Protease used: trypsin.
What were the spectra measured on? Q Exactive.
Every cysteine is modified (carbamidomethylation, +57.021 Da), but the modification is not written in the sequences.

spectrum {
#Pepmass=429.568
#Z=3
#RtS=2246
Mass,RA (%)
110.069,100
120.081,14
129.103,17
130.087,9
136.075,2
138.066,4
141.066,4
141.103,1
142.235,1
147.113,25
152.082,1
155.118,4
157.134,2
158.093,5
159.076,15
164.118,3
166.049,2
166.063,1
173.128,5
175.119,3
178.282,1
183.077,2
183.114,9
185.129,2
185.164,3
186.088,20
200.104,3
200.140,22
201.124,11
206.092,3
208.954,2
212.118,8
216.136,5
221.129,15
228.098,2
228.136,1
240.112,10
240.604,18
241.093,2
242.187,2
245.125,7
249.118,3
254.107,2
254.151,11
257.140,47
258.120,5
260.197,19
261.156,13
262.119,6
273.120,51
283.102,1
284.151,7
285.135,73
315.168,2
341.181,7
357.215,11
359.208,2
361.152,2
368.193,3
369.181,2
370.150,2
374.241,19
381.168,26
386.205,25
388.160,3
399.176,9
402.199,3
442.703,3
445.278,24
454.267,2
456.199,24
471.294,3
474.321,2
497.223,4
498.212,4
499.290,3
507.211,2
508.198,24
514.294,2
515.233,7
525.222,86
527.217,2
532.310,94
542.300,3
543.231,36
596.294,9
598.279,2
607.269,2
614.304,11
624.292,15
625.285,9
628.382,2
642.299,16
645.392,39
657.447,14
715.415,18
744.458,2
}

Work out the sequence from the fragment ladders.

The neutral mass is 1285.682 Da for the 3+ precursor at m/z 429.568.

y ladder from the C-terminus, baseline water + proton = 19.018:
y1 147.113: +128.095 = K
y2 260.197: +113.084 = L/I
y3 374.241: +114.044 = N
y4 445.278: +71.037 = A
y5 532.310: +87.032 = S
y6 645.392: +113.082 = L/I
y7 744.458: +99.066 = V
The last y ion falls 542.23 short of MH+, which corresponds to an unread stretch

For the b series, read from the N-terminus and start from a proton (1.007):
b2 285.135: +284.128 = a mass that would fit F + H
b3 399.176: +114.041 = N
b4 456.199: +57.023 = G
b5 543.231: +87.032 = S
b6 642.299: +99.068 = V

Sequence with mass gaps: [gap 284.128]NGSVLSANLK. Any L could be I.

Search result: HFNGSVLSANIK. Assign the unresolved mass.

284.128 = HF (calculated 284.127)
The peptide's calculated mass is 1285.678 Da.

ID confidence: very high
What each peak is: 147.113: y1+ +K, 260.197: y2+ +I, 374.241: y3+ +N, 445.278: y4+ +A, 532.310: y5+ +S, 645.392: y6+ +L, 744.458: y7+ +V, 285.135: b2+ +HF, 399.176: b3+ +N, 456.199: b4+ +G, 543.231: b5+ +S, 642.299: b6+ +V, 129.103: y1-H2O+, 130.087: y1-NH3+, 242.187: y2-H2O+, 357.215: y3-NH3+, 514.294: y5-H2O+, 381.168: b3-H2O+, 525.222: b5-H2O+, 624.292: b6-H2O+, 257.140: a2+, 515.233: a5+, 614.304: a6+, 141.066: internal SA-H2O, 158.093: internal AN-CO, 159.076: internal SA, 173.128: internal LS-CO, 183.114: internal LS-H2O, 186.088: internal AN, 200.140: internal NI-CO, 201.124: internal LS, 228.136: internal NI, 262.119: internal FN, 273.120: internal SAN, 386.205: internal LSAN, 110.069: immonium H, 120.081: immonium F